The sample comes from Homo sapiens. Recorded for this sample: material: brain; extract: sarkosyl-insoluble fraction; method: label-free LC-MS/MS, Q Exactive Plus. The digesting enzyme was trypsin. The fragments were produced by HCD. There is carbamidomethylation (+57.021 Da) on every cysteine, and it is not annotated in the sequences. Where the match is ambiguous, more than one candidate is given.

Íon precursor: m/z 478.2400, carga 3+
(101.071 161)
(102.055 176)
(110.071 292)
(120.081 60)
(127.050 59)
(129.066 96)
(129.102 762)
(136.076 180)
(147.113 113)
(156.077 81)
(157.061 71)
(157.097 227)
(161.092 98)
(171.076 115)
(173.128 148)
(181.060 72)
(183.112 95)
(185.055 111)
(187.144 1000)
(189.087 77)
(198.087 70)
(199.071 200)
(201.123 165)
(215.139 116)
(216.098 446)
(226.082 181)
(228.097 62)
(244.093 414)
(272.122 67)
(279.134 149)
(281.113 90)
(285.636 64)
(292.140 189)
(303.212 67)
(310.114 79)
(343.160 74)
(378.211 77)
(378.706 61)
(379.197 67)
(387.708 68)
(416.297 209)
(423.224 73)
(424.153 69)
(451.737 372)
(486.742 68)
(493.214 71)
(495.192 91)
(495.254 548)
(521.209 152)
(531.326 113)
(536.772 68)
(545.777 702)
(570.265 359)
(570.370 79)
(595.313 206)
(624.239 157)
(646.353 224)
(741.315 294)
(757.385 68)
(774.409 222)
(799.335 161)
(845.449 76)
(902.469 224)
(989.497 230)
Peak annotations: 147.113 [y1], 303.212 [y2], 416.297 [y3], 531.326 [y4], 646.353 [y5], 774.409 [y6], 387.708 [y6 2+], 845.449 [y7], 423.224 [y7 2+], 902.469 [y8], 451.737 [y8 2+], 989.497 [y9], 495.254 [y9 2+], 545.777 [y10 2+], 595.313 [y11 2+], 244.093 [b2], 343.160 [b3], 129.102 [y1-H2O], 757.385 [y6-NH3], 378.706 [y6-H2O 2+], 379.197 [y6-NH3 2+], 486.742 [y9-NH3 2+], 536.772 [y10-H2O 2+], 226.082 [b2-H2O], 216.098 [a2], 129.066 [int GA], 161.092 [int TS-CO], 171.076 [int TS-H2O], 173.128 [int VT-CO], 183.112 [int VT-H2O], 189.087 [int TS], 201.123 [int VT], 101.071 [immonium Q], 102.055 [immonium E]
Likeliest peptide: NEVTSGAQDDLRK
Conf.: 99%
Theoretical neutral mass: 1431.6954 Da | Error: +1.9 ppm | Bonds covered: 11 of 12 | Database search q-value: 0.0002 | Source protein: Mitochondrial inner membrane m-AAA protease component paraplegin (SPG7, Q9UQ90) | Protein positions: 641-653 | Taxon: Homo sapiens | Peptide ends: one end was not made by the enzyme | Stretches of unproven order: N1-E2